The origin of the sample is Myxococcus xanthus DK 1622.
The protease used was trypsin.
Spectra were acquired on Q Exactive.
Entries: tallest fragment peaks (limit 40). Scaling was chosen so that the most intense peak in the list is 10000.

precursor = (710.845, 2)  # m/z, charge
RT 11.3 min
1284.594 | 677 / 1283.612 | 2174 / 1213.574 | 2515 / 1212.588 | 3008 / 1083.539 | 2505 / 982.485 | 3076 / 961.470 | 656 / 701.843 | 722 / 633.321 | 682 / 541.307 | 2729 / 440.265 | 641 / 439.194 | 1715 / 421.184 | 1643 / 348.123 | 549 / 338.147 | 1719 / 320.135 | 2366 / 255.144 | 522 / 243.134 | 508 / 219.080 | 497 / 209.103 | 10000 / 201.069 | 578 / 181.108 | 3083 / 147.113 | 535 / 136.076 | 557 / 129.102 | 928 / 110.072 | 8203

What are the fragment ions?
y4+	440.265
y5+ +T	541.307
y9+	982.485
y10+ +T	1083.539
y11+ +E	1212.588
y12+ +A	1283.612
b2+ +HA	209.103
b3+ +E	338.147
b4+ +T	439.194
y2-NH3+	255.144
y12-H2O++	633.321
b3-H2O+	320.135
b4-H2O+	421.184
a2+	181.108
prec-H2O++	701.843
imm. H	110.072

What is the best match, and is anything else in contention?
HAETPTQDTPAPR [99%]

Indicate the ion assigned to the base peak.
The ion observed at m/z 209.103 is b2+. It represents the first 2 residues (HA), charge 1+.

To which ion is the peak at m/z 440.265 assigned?
The peak at m/z 440.265 comes from y4+, that is, the last 4 residues (PAPR), charge 1+.